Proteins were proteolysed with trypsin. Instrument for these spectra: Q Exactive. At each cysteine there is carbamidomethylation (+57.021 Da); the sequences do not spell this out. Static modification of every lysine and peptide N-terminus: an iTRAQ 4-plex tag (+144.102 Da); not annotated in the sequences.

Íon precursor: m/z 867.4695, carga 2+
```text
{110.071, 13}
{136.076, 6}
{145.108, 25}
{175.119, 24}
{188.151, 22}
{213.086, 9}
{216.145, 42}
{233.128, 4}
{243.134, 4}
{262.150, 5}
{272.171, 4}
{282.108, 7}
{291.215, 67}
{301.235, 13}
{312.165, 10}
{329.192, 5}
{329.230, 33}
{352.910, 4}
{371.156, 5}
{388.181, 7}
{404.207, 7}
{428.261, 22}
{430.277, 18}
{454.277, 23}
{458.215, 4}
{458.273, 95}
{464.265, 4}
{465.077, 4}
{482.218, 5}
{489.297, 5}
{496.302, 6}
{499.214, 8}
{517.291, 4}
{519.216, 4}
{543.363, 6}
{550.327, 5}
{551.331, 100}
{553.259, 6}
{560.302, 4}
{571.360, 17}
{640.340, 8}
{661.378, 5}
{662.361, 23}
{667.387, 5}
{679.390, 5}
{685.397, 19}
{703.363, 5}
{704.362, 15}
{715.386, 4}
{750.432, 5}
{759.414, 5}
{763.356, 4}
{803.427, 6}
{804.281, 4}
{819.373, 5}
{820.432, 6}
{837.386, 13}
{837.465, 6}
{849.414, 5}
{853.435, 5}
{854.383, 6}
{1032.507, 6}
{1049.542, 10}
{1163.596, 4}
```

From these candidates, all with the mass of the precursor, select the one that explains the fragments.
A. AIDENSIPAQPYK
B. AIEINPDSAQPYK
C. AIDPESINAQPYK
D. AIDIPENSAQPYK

The answer is B, AIEINPDSAQPYK. Matched b and y ion counts: 8 for A, 14 for B, 8 for C and 9 for D.

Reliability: 99%
Marked peaks: 551.331 = y3 | 458.273 = b3 | 291.215 = y1 | 216.145 = b1 | 329.230 = b2 | 145.108 = cleaved tag | 454.277 = y2 | 662.361 = y4-NH3 | 188.151 = a1 | 685.397 = b5 | 430.277 = a3 | 571.360 = b4 | 301.235 = a2 | 1049.542 = y8 | 213.086 = int(PD) | 499.214 = int(PDSAQ) | 837.465 = y6 | 543.363 = a4 | 820.432 = y6-NH3 | 1032.507 = y8-NH3 | 136.076 = Y immonium | 371.156 = int(PDSA) | 679.390 = y4 | 703.363 = y11++ | 661.378 = y4-H2O | 667.387 = b5-H2O | 750.432 = y5 | 243.134 = int(IE) | 1163.596 = y9